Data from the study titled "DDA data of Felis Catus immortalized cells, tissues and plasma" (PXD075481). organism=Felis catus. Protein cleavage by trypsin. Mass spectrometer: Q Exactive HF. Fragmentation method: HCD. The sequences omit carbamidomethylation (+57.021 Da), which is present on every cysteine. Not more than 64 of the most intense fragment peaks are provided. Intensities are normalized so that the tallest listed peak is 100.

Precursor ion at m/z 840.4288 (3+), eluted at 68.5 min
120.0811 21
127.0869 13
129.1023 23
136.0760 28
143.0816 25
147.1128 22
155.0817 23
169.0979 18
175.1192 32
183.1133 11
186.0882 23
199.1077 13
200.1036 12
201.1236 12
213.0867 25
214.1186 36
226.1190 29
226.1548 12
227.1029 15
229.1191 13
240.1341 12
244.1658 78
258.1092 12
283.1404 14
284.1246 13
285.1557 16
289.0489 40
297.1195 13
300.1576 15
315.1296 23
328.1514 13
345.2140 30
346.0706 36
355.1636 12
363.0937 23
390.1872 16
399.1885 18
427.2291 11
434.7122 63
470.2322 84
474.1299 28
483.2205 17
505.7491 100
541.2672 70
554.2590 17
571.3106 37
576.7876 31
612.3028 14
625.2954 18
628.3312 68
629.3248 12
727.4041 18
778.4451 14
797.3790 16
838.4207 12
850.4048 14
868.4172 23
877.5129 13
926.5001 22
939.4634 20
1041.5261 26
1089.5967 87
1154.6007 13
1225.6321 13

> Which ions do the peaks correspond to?
147.1128 y1 | 244.1658 y2 | 345.2140 y3 | 571.3106 y5 | 628.3312 y6 | 727.4041 y7 | 926.5001 y9 | 1041.5261 y10 | 1154.6007 y11 | 1225.6321 y12 | 155.0817 b2 | 283.1404 b3 | 483.2205 b5 | 554.2590 b6 | 625.2954 b7 | 797.3790 b9 | 868.4172 b10 | 939.4634 b11 | 129.1023 y1-H2O | 226.1548 y2-H2O | 229.1191 y4-NH3^2 | 850.4048 b10-H2O | 127.0869 a2 | 214.1186 AAA internal | 284.1246 GPE internal | 285.1557 QVG internal | 300.1576 ALD internal | 315.1296 DAQ internal | 328.1514 PET internal | 355.1636 PQE internal

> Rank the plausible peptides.
GPQEAAATAAAAAAAAALDAQVGPETPK, probability 99%

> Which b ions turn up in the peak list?
b2, b3, b5, b6, b7, b9, b10 and b11.

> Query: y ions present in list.
y1, y2, y3, y5, y6, y7, y9, y10, y11 and y12.